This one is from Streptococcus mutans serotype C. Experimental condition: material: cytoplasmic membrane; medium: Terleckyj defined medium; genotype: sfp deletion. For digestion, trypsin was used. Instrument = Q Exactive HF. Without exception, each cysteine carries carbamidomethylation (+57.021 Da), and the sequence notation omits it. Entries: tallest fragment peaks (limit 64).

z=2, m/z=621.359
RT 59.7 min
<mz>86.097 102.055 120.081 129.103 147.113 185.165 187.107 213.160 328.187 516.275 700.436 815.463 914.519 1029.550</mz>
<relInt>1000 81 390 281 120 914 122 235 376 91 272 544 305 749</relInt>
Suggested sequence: LVDVAQ(+0.98)DVIIR
Posterior probability: 70%
Precursor neutral mass: 1240.703 Da
Annotated peaks: 86.097 (L/I immonium); 185.165 (a2); 213.160 (b2); 328.187 (b3); 815.463 (y7); 1029.550 (y9)